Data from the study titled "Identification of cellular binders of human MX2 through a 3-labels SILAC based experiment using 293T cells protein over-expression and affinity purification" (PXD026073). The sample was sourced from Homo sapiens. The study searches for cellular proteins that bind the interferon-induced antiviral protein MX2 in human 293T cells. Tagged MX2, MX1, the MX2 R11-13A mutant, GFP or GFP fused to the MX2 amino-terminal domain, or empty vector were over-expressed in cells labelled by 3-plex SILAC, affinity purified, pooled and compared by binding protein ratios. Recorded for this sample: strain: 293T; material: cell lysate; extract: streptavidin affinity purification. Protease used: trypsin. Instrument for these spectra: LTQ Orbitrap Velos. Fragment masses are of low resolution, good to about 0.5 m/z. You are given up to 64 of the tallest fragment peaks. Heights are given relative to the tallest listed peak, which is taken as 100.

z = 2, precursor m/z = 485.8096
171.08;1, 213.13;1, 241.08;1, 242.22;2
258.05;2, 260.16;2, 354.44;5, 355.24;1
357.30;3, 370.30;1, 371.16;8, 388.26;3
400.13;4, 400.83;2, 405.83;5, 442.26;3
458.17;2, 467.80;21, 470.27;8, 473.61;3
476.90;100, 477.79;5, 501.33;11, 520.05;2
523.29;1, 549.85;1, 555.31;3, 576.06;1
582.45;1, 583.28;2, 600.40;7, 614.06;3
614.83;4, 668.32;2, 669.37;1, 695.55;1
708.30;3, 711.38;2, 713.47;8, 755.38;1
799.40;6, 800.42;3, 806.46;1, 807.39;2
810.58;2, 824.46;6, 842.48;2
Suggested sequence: C[+57.0215]PLVLKLK - 0.99
Chemical formula: C45H83N11O10S
Calculated monoisotopic mass: 969.6045 Da
Cleavages seen: 7 of 7
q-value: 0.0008
Labelled peaks:
- y2, 260.16
- y3, 388.26
- y4, 501.33
- y5, 600.40
- y6, 713.47
- y6^2, 357.30
- y7^2, 405.83
- b3, 371.16
- b4, 470.27
- b5, 583.28
- b6, 711.38
- b7, 824.46
- y2-H2O, 242.22
- a4, 442.26
- a5, 555.31
- parent-H2O^2, 476.90